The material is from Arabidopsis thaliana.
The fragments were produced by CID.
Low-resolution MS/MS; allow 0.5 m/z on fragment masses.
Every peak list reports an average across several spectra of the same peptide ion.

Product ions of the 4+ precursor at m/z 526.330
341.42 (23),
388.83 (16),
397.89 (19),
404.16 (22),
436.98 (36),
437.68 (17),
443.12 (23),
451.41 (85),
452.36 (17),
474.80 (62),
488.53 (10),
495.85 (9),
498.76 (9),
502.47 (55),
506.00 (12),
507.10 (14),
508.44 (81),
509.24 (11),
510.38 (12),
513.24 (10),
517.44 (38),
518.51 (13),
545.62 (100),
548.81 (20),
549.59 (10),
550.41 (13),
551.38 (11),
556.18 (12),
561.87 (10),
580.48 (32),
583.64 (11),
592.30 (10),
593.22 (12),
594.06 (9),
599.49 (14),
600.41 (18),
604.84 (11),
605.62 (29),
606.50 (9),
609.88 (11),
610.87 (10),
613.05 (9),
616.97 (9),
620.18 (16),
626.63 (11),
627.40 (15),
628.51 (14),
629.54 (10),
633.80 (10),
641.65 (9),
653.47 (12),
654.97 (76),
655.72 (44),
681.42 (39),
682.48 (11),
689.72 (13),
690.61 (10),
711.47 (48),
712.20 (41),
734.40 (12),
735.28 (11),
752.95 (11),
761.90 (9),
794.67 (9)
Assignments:
mz,ion
451.41,y1
580.48,y2
681.42,y3
794.67,y4
605.62,b5(2+)
654.97,b6(2+)
711.47,b7(2+)
682.48,y3 M+1
ID: [iTRAQ8plex]-FK[iTRAQ8plex]PDLVITEK[iTRAQ8plex] (almost certain, 99%)
Mods: an iTRAQ 8-plex tag on the N-terminus, an iTRAQ 8-plex tag on K2 and an iTRAQ 8-plex tag on K10; Chemical formula: C77[13C]21H164N21[15N]3O25; Monoisotopic mass: 2101.2915 Da; Intensity explained: 24%; Stretches of unproven order: F1-L5